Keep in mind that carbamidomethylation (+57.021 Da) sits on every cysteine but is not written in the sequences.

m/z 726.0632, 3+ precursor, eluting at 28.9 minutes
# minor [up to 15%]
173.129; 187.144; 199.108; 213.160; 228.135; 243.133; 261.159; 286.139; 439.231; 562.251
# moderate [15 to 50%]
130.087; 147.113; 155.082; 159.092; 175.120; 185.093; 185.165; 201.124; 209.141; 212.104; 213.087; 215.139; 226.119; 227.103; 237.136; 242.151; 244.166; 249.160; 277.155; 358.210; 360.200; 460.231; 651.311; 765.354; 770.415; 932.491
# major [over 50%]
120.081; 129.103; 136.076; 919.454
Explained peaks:
* 147.113 = y1
* 261.159 = y2
* 358.210 = y3
* 919.454 = y8
* 460.231 = y8^2+
* 932.491 = b8
* 129.103 = y1-18
* 130.087 = y1-17
* 286.139 = int PST
* 562.251 = int PSTFE
* 120.081 = Imm-F
* 136.076 = Imm-Y
Likeliest peptide: FKLPPGEYILVPSTFEPNK
Estimated confidence: 90%
PTMs: none; Elemental formula: C105H158N22O28; Matched intensity: 47%; Backbone bonds with an ion: 5 of 18; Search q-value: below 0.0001; Neutral mass: 2175.168 Da

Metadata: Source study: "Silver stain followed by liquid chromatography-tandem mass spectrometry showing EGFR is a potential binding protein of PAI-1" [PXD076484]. Taxonomy: Homo sapiens. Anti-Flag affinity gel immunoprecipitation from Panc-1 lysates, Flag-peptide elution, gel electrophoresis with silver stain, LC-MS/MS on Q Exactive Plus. Experimental condition: strain: Panc-1; material: pancreatic ductal adenocarcinoma cells; treatment: pull-down with bait Flag-PAI-1; extract: anti-Flag immunoprecipitate. Proteolysis: trypsin. The fragmentation method was HCD, and the measurements were made on Q Exactive Plus.